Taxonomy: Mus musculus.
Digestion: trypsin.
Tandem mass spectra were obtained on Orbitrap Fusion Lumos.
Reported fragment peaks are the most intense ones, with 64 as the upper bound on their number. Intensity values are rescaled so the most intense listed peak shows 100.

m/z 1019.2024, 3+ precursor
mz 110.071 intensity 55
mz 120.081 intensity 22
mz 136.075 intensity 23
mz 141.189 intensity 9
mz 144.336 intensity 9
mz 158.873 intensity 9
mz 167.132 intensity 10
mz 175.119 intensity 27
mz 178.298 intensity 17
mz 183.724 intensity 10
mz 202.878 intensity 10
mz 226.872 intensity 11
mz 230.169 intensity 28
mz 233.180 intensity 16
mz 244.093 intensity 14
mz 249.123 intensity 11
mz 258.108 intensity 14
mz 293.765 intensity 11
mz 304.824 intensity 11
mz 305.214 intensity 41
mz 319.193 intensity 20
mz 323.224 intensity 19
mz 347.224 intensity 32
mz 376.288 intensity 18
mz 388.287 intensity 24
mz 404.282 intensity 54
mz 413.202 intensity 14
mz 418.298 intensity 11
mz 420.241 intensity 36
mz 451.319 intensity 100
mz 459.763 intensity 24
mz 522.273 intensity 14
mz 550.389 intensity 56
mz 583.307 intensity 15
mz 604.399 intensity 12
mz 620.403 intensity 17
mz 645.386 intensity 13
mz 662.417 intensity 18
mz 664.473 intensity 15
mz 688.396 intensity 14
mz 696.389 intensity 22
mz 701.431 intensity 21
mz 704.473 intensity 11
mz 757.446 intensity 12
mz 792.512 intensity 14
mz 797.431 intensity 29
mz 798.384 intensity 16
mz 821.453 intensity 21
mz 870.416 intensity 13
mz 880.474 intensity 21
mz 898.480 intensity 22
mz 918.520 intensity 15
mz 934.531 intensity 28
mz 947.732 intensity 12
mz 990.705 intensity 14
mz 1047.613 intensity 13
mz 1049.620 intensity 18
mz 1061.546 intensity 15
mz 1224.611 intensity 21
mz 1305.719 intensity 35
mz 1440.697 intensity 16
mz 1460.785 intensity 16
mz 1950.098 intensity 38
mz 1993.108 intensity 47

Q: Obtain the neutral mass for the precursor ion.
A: By the relation M = (m/z − 1.00728) × 3, M is 3054.585 Da.

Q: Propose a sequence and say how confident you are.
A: [TMTpro]-DYLTTYYSFHSGPVAEQEIVK[TMTpro]
Conf.: secure

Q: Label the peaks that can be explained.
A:
H immonium 110.071
F immonium 120.081
Y immonium 136.075
tag ion 305.214
b1 420.241
y1 451.319
y2 550.389
b2 583.307
b3 696.389
y4 792.512
b4 797.431
b10²⁺ 798.384
b12²⁺ 870.416
b5-H2O 880.474
b5 898.480
y6 1049.620
b6 1061.546
b7 1224.611
b9-H2O 1440.697

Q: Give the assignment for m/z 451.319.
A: The signal at m/z 451.319 is annotated y1: the last residue (K), charge 1+.

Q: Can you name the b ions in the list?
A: b1, b2, b3, b4, b5, b6, b7, b10 and b12.

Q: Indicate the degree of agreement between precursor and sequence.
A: The computed m/z is 1019.2018; the error is therefore +0.6 ppm.

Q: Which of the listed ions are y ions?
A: y1, y2, y4 and y6.